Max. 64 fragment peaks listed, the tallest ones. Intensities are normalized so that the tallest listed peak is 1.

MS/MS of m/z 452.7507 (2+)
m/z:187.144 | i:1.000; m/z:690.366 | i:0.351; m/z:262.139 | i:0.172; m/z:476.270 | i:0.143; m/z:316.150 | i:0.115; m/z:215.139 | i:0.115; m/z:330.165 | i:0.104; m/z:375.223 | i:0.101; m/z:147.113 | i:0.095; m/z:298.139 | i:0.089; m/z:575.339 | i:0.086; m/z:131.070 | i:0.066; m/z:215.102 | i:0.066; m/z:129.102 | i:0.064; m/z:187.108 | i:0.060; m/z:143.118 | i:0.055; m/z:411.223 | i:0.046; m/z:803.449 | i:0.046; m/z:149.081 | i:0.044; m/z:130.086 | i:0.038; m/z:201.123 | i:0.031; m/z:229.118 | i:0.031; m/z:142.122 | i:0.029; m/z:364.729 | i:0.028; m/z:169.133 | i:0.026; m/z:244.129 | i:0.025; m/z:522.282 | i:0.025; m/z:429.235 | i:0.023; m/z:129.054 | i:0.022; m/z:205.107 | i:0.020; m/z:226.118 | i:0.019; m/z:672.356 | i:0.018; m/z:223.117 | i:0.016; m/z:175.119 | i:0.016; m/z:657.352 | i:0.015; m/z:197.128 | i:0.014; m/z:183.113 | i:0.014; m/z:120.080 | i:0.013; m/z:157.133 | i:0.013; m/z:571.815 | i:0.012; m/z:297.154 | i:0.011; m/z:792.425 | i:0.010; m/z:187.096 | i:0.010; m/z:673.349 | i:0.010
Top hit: TLDVTLDK
Confidence: near certain
Mods: none | Formula: C39H69N9O15 | Calculated monoisotopic mass: 903.4913 Da | Precursor error: -4.9 ppm | Explained intensity: 86% | Bonds covered: 7 of 7 | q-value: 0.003 | Protein: Uncharacterized protein (MARPO_0112s0050, A0A2R6WC40) | Protein's organism: Marchantia polymorpha | Neutral mass: 903.487 Da | Residues the ladder does not order: none
Identified fragments: 147.113 y1; 262.139 y2; 375.223 y3; 476.270 y4; 575.339 y5; 690.366 y6; 803.449 y7; 215.139 b2; 330.165 b3; 429.235 b4; 129.102 y1-H2O; 130.086 y1-NH3; 244.129 y2-H2O; 672.356 y6-H2O; 197.128 b2-H2O; 411.223 b4-H2O; 187.144 a2; 183.113 int(VT-H2O); 187.108 int(DV-CO); 201.123 int(VT); 215.102 int(DV); 229.118 int(LD); 298.139 int(DVT-H2O); 316.150 int(DVT)

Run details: Species: Marchantia polymorpha. Proteins were proteolysed with trypsin. Instrument: Orbitrap Exploris 480; fragmentation: HCD.